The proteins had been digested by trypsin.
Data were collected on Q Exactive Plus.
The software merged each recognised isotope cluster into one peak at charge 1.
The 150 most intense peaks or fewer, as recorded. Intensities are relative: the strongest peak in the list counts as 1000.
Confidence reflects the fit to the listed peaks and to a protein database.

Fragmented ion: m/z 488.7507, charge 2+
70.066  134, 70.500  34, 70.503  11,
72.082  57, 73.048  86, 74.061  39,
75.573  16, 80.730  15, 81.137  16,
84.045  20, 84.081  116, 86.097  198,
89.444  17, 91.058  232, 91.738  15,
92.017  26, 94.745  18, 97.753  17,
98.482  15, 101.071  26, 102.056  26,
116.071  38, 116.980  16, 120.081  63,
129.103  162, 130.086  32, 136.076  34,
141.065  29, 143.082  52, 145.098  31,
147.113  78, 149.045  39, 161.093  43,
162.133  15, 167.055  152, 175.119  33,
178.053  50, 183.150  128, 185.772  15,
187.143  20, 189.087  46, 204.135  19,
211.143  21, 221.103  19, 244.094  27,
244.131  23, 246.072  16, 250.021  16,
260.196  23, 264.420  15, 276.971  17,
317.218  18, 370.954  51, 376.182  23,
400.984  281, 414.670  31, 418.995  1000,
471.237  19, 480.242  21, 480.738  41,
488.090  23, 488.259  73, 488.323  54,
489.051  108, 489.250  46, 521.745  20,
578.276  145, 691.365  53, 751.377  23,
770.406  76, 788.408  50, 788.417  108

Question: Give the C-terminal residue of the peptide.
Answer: Lysine (K).

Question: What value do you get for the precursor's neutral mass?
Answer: 975.487 Da, where the mass equals 2 times (m/z − 1.00728).

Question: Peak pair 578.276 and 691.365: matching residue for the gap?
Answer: Between the peaks lies a gap of 113.089, matching leucine or isoleucine (L/I), for which the residue mass is 113.084.

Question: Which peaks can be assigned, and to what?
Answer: 147.11 -> y1 | 204.14 -> y2 | 376.18 -> y3 | 578.28 -> y5 | 691.37 -> y6 | 788.42 -> y7 | 189.09 -> b2 | 129.10 -> y1-H2O | 130.09 -> y1-NH3 | 770.41 -> y7-H2O | 161.09 -> a2 | 480.24 -> p-NH3^2 | 70.07 -> imm P | 74.06 -> imm T | 84.08 -> imm K-NH3 | 86.10 -> imm L/I

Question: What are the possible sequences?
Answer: STPITTD(cam)GK, probability 0.90

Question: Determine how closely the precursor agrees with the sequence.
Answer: By calculation the m/z is 488.7509, which means an error of -0.5 ppm.